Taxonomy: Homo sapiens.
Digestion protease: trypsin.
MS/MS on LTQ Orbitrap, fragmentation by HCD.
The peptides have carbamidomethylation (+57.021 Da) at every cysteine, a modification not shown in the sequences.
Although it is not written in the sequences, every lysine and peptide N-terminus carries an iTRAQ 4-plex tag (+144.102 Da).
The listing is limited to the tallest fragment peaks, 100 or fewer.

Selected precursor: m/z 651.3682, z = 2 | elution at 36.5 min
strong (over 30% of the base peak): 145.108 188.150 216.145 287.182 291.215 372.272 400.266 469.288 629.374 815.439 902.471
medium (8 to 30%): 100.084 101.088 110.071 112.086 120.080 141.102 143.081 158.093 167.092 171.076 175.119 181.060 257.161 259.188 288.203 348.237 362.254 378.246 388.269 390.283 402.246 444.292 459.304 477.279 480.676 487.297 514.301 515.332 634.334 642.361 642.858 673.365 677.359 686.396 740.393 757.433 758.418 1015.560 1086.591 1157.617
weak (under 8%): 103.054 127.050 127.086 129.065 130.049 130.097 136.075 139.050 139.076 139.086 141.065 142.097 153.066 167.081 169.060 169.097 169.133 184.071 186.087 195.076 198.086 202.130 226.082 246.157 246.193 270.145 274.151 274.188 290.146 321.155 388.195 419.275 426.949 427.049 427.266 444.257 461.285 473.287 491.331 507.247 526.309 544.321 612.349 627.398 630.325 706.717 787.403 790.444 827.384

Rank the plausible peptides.
AAISGENAGLVR, 0.99

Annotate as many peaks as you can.
175.119 y1 | 274.188 y2 | 444.292 y4 | 515.332 y5 | 629.374 y6 | 758.418 y7 | 815.439 y8 | 902.471 y9 | 1015.560 y10 | 1086.591 y11 | 216.145 b1 | 287.182 b2 | 400.266 b3 | 487.297 b4 | 544.321 b5 | 673.365 b6 | 787.403 b7 | 158.093 y1-NH3 | 257.161 y2-NH3 | 427.266 y4-NH3 | 612.349 y6-NH3 | 740.393 y7-H2O | 469.288 b4-H2O | 526.309 b5-H2O | 188.150 a1 | 259.188 a2 | 372.272 a3 | 459.304 a4 | 642.361 precursor-H2O(2+) | 642.858 precursor-NH3(2+) | 129.065 internal-AG | 186.087 internal-NA | 112.086 imm(R-NH3) | 145.108 cleaved tag